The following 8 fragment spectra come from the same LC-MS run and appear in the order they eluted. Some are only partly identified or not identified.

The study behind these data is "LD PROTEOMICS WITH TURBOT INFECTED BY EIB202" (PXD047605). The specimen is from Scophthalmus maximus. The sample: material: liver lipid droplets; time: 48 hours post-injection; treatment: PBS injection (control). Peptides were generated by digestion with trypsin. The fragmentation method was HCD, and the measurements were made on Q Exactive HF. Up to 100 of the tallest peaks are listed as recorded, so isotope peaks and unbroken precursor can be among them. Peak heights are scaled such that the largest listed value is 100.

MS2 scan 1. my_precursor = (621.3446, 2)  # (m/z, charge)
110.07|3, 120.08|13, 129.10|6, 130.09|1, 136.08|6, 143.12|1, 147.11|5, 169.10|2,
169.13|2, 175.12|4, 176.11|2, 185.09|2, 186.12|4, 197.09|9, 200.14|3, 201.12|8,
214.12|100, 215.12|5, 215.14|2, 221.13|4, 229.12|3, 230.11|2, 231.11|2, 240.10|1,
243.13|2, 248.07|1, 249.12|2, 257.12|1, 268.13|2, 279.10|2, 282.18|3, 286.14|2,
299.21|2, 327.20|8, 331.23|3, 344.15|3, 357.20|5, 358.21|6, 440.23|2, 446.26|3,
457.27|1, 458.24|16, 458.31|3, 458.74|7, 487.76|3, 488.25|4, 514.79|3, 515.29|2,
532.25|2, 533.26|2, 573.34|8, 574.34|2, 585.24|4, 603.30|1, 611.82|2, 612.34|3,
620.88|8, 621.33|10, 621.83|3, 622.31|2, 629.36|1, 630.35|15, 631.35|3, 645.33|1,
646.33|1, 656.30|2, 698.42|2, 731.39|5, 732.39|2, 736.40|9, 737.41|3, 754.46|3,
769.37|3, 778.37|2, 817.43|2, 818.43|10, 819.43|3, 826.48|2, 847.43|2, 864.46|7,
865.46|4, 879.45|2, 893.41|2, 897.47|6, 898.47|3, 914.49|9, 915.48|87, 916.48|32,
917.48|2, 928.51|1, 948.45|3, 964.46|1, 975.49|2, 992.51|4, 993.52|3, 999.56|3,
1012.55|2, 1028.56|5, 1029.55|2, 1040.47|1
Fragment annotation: 129.10 is y1-18, 130.09 is y1-17, 147.11 is y1, 185.09 is internal PS, 186.12 is a2, 197.09 is b2-17, 214.12 is b2, 268.13 is internal PST-18, 286.14 is internal PST, 299.21 is a3, 327.20 is b3, 331.23 is y3, 357.20 is y7-18^2, 446.26 is y4, 458.24 is y9^2, 458.74 is y9^2 13C, 514.79 is y10^2, 515.29 is y10^2 13C, 612.34 is b6, 630.35 is y6, 631.35 is y6 13C, 731.39 is y7, 732.39 is y7 13C, 818.43 is y8, 819.43 is y8 13C, 897.47 is y9-18, 898.47 is y9-18 13C, 915.48 is y9, 916.48 is y9 13C, 917.48 is y9 13C2, 1028.56 is y10
Peptide candidates:
1. VNIPSTPSN[Deamidated]ALK [confident, 98%]
Mods: deamidation on N9; Elemental formula: C54H92N14O19

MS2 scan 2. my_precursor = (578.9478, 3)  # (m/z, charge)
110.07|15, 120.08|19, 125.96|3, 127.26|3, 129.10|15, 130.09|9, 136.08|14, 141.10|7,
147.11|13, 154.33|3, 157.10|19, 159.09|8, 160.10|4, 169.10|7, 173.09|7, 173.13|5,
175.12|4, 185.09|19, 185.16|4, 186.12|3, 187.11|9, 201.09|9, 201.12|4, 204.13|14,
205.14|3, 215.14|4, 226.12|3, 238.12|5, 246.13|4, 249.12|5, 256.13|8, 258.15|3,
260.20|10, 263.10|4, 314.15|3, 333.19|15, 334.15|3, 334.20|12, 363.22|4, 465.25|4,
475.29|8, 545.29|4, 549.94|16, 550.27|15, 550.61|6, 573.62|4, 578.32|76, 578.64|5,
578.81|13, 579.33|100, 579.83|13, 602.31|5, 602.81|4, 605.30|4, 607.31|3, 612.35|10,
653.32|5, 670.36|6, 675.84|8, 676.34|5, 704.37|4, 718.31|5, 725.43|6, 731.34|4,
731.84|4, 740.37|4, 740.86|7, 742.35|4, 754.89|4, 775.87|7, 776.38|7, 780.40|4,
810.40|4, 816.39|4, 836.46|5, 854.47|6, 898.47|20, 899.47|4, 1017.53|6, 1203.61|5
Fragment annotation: 110.07 is imm. H, 120.08 is imm. F, 129.10 is y1-18, 130.09 is y1-17, 136.08 is imm. Y, 141.10 is internal PA-28, 147.11 is y1, 157.10 is a2, 169.10 is internal PA, 173.09 is internal AE-28, 185.09 is b2, 201.09 is internal AE, 201.12 is y4-17^2, 238.12 is b3-18, 256.13 is b3, 260.20 is y2, 263.10 is internal FD, 363.22 is y6^2, 549.94 is y14^3, 550.27 is y14^3 13C, 550.61 is y14^3 13C2, 602.31 is y10^2, 602.81 is y10^2 13C, 612.35 is y5, 675.84 is y11^2, 676.34 is y11^2 13C, 718.31 is b7, 725.43 is y6, 740.37 is y12^2, 775.87 is y13^2, 776.38 is y13^2 13C, 836.46 is y7-18, 854.47 is y7, 1017.53 is y8, 1203.61 is y10
Peptide candidates:
1. SPAEFDAYELH[Carbamidomethyl]SAIK [doubtful, 30%]

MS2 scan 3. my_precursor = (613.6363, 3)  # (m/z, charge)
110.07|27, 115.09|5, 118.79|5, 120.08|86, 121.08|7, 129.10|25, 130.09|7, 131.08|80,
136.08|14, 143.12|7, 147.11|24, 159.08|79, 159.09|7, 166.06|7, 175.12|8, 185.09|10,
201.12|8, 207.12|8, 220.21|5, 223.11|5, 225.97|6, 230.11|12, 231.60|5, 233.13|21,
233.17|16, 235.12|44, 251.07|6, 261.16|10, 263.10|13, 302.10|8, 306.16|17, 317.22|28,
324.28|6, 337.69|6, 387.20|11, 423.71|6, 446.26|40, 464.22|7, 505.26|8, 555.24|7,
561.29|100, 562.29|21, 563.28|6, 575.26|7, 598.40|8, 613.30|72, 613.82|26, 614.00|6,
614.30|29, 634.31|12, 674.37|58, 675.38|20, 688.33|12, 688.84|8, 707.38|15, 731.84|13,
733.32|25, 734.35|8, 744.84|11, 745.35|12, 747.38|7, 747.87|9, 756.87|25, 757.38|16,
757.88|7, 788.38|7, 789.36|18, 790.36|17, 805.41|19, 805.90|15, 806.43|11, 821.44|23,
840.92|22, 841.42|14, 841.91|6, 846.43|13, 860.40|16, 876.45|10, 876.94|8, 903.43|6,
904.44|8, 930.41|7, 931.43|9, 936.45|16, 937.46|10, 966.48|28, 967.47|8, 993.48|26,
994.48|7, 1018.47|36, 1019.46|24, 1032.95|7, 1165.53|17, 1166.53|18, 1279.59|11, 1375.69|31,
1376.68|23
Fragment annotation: 110.07 is imm. H, 120.08 is imm. F, 121.08 is imm. F 13C, 129.10 is y1-18, 130.09 is y1-17, 131.08 is a2, 147.11 is y1, 159.08 is b2, 207.12 is internal PH-28, 230.11 is b3, 233.17 is internal FI-28, 235.12 is internal PH, 261.16 is internal FI, 263.10 is internal DF, 302.10 is internal N[Deamidated]EG, 306.16 is internal APH, 317.22 is y3, 337.69 is y6^2, 423.71 is b9^2, 446.26 is y4, 464.22 is b5, 555.24 is internal PGDIGD, 561.29 is b6, 562.29 is b6 13C, 674.37 is y6, 675.38 is y6 13C, 688.33 is y13^2, 688.84 is y13^2 13C, 733.32 is b8, 747.87 is y14-18^2, 756.87 is y14^2, 757.38 is y14^2 13C, 757.88 is y14^2 13C2, 805.41 is y15^2, 821.44 is y7, 840.92 is y16^2, 841.42 is y16^2 13C, 841.91 is y16^2 13C2, 846.43 is b9, 903.43 is b10, 936.45 is y8, 937.46 is y8 13C, 993.48 is y9, 994.48 is y9 13C, 1018.47 is b11, 1019.46 is b11 13C, 1165.53 is b12, 1166.53 is b12 13C, 1375.69 is y13
Peptide candidates:
1. SAAPHPGDIGDFIN[Deamidated]EGLK [confident, 99%]
Mods: deamidation on N14; Elemental formula: C81H123N21O28

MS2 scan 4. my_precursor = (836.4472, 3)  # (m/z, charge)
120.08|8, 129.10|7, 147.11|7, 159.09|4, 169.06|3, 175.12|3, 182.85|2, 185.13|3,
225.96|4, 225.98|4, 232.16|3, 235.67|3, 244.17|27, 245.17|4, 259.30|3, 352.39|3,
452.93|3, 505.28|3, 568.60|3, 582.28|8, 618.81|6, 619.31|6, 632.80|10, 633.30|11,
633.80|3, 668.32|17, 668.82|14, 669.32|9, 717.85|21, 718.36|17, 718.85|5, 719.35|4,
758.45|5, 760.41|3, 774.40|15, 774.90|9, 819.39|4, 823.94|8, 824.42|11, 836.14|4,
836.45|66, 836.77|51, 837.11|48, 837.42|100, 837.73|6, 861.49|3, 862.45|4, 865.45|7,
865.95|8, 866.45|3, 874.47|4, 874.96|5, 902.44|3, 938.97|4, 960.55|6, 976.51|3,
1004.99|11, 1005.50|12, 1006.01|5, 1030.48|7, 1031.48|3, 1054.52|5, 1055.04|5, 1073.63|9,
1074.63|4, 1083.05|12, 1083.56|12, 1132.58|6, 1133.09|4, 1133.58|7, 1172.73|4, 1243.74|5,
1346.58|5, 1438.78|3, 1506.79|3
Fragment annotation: 120.08 is imm. F, 129.10 is y1-18, 147.11 is y1, 244.17 is y2, 245.17 is y2 13C, 632.80 is b11^2, 633.30 is b11^2 13C, 633.80 is b11^2 13C2, 668.32 is b12^2, 717.85 is b13^2, 718.36 is b13^2 13C, 718.85 is b13^2 13C2, 719.35 is b13^2 13C3, 774.40 is b14^2, 774.90 is b14^2 13C, 823.94 is b15^2, 836.45 is precursor^3, 861.49 is y9, 865.45 is b16-18^2, 865.95 is b16-17^2, 866.45 is b16-17^2 13C, 874.47 is b16^2, 938.97 is b17-18^2, 960.55 is y10, 976.51 is b18^2, 1004.99 is b19^2, 1005.50 is b19^2 13C, 1006.01 is b19^2 13C2, 1030.48 is b9, 1031.48 is b9 13C, 1073.63 is y11, 1074.63 is y11 13C, 1083.05 is b21^2, 1083.56 is b21^2 13C, 1132.58 is b22^2, 1133.09 is b22^2 13C, 1243.74 is y13
Peptide candidates:
1. C[Carbamidomethyl]TYRPIQ[Ammonia-loss]AGPHAVIVTFGGVGVPK [leaning, 65%]

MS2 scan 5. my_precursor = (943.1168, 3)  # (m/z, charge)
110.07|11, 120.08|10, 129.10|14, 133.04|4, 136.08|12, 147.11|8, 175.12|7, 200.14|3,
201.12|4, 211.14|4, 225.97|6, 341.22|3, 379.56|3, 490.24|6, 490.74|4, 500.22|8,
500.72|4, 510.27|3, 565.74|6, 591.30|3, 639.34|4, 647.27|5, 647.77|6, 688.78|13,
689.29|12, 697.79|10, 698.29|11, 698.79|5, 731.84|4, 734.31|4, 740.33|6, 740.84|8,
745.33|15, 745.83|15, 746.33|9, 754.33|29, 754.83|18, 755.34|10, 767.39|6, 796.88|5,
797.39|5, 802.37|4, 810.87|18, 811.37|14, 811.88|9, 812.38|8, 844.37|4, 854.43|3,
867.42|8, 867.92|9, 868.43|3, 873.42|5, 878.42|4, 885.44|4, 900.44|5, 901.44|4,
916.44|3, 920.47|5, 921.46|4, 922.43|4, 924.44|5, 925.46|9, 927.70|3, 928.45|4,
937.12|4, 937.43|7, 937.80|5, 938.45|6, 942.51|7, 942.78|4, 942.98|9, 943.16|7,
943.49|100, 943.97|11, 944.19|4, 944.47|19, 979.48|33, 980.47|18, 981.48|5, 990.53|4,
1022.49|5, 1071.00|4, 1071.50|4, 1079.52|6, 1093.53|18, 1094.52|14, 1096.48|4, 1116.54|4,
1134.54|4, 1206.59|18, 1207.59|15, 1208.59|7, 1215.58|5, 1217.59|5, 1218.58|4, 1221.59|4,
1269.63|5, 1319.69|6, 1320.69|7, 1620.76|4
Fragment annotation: 110.07 is imm. H, 129.10 is y1-18, 133.04 is a1, 136.08 is imm. Y, 147.11 is y1, 341.22 is internal ILN, 490.24 is y8^2, 490.74 is y8^2 13C, 500.22 is b8^2, 565.74 is b9^2, 639.34 is y5, 647.27 is b10^2, 647.77 is b10^2 13C, 688.78 is b11-18^2, 689.29 is b11-18^2 13C, 697.79 is b11^2, 698.29 is b11^2 13C, 698.79 is b11^2 13C2, 734.31 is internal PDQTYE, 745.33 is b12-18^2, 745.83 is b12-18^2 13C, 746.33 is b12-18^2 13C2, 754.33 is b12^2, 754.83 is b12^2 13C, 755.34 is b12^2 13C2, 767.39 is y6, 802.37 is b13-17^2, 810.87 is b13^2, 811.37 is b13^2 13C, 811.88 is b13^2 13C2, 812.38 is b13^2 13C3, 867.42 is b14^2, 867.92 is b14^2 13C, 868.43 is b14^2 13C2, 924.44 is b15^2, 937.12 is precursor-17^3, 942.78 is precursor^3, 979.48 is y8, 1093.53 is y9, 1094.52 is b18^2, 1206.59 is y10, 1207.59 is y10 13C, 1208.59 is y10 13C2, 1269.63 is y21^2, 1319.69 is y11, 1320.69 is y11 13C, 1620.76 is b13
Peptide candidates:
1. C[Carbamidomethyl]KDDELTHMYTLILNPDQTYEVK at M+1 [confident, 99%]
Mods: carbamidomethylation on C1; Elemental formula: C123H192N30O42S2

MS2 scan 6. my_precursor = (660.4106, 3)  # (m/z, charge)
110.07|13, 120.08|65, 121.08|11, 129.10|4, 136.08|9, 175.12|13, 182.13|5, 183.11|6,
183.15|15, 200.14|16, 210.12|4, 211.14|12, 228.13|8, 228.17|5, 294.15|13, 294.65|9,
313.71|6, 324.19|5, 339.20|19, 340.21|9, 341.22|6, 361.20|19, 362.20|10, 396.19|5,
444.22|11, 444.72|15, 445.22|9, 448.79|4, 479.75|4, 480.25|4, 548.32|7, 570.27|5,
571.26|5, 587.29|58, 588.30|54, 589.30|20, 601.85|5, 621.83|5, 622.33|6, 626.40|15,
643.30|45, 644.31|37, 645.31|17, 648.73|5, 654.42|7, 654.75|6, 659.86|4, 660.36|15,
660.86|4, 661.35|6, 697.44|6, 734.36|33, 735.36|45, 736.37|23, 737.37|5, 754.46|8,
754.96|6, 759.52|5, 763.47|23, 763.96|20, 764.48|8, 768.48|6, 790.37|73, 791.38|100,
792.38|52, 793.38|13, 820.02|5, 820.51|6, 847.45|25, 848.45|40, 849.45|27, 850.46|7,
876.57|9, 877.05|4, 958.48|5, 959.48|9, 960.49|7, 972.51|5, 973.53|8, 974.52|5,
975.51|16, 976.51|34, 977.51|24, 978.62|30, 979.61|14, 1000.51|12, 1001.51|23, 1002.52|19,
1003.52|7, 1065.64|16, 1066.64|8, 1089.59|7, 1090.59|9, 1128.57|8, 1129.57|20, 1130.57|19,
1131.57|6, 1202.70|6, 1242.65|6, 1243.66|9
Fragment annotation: 110.07 is imm. H, 175.12 is y1, 200.14 is a2, 210.12 is b2-18, 228.13 is b2, 313.71 is y5^2, 324.19 is b3-17, 341.22 is b3, 448.79 is b8-18^2, 601.85 is y11^2, 626.40 is y5, 654.42 is precursor-18^3, 697.44 is y6, 754.46 is y14-18^2, 754.96 is y14-18^2 13C, 759.52 is b7-18, 763.47 is y14^2, 768.48 is y7, 820.02 is y15^2, 876.57 is y16^2, 978.62 is y9, 979.61 is y9 13C, 1065.64 is y10, 1066.64 is y10 13C, 1202.70 is y11
Peptide candidates:
1. QVLLPLLHSPLAAPLIQR [confident, 99%]
Mods: none; Elemental formula: C93H159N25O22; Peptide ends: one end was not made by the enzyme

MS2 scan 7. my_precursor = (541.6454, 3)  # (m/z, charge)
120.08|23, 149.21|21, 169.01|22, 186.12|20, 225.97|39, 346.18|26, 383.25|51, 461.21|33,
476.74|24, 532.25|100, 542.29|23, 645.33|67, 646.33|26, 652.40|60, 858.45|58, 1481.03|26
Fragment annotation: 346.18 is y3, 461.21 is y4, 532.25 is y5, 645.33 is y6, 652.40 is b6, 858.45 is y8
Peptide candidates:
1. PITINLINVLADNGR [fairly confident, 90%]
Mods: none; Elemental formula: C71H123N21O22; Peptide ends: one end was not made by the enzyme

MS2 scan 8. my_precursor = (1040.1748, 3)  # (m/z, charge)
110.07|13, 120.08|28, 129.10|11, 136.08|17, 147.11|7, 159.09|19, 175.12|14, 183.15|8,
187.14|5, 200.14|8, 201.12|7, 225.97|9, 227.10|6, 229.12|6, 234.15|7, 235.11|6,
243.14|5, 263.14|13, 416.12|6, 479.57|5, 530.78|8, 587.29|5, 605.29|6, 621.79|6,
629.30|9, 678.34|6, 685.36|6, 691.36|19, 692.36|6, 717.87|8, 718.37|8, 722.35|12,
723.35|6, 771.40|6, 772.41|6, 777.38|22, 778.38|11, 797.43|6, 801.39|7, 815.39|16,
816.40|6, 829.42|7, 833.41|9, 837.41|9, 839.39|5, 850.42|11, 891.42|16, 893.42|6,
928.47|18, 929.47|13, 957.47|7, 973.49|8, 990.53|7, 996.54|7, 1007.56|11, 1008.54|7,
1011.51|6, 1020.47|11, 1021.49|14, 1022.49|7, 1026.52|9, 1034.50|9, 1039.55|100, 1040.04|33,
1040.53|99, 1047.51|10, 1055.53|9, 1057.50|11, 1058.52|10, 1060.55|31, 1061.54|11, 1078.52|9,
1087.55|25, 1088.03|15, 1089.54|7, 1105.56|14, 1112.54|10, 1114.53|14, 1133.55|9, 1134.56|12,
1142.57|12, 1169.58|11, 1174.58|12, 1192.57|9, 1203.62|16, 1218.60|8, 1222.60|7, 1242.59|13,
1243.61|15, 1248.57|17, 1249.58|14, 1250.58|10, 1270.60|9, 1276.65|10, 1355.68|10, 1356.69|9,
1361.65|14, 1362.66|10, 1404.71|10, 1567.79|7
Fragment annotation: 110.07 is imm. H, 120.08 is imm. F, 129.10 is y1-18, 136.08 is imm. Y, 147.11 is y1, 159.09 is imm. W, 621.79 is b10^2, 629.30 is b5, 678.34 is b11^2, 722.35 is y12-17^2, 771.40 is b12^2, 777.38 is y6, 778.38 is y6 13C, 815.39 is b6, 816.40 is b6 13C, 891.42 is y7, 928.47 is b7, 929.47 is b7 13C, 1020.47 is y8, 1021.49 is y17-18^2, 1057.50 is b8, 1114.53 is b9, 1133.55 is y9, 1134.56 is y9 13C, 1142.57 is y19-18^2, 1242.59 is b10, 1248.57 is y10, 1249.58 is y10 13C, 1250.58 is y10 13C2, 1355.68 is b11, 1356.69 is b11 13C, 1361.65 is y11, 1362.66 is y11 13C
Peptide candidates:
1. HYLSQWIEGQLWDVIDLENPQEEFK at M+2 [confident, 99%]
Mods: none; Elemental formula: C144H206N34O44